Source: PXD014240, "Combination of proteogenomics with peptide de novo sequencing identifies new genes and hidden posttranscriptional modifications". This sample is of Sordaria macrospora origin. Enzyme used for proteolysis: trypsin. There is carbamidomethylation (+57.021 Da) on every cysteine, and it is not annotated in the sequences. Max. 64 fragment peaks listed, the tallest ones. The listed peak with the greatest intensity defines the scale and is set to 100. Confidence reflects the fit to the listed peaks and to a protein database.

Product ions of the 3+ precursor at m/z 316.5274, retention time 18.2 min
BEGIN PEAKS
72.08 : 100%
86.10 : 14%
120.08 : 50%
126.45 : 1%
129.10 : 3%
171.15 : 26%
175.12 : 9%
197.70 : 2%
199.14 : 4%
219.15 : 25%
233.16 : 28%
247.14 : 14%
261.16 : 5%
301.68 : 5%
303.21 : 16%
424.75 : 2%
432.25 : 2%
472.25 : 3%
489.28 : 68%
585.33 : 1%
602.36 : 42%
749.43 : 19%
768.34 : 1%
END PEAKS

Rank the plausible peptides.
VVFLGEKR
Certainty: 0.99
Competing matches: none in contention

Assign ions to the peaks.
- Imm-V, 72.08
- Imm-L/I, 86.10
- Imm-F, 120.08
- a2, 171.15
- y1, 175.12
- b2, 199.14
- VF-CO internal, 219.15
- FL-CO internal, 233.16
- VF internal, 247.14
- FL internal, 261.16
- y5++, 301.68
- y2, 303.21
- y7++, 424.75
- y3, 432.25
- y4-NH3, 472.25
- y4, 489.28
- y5-NH3, 585.33
- y5, 602.36
- y6, 749.43

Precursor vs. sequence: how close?
The calculated m/z is 316.5273, so the error is +0.4 ppm.

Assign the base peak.
For m/z 72.08, the assignment is Imm-V: the immonium ion of valine.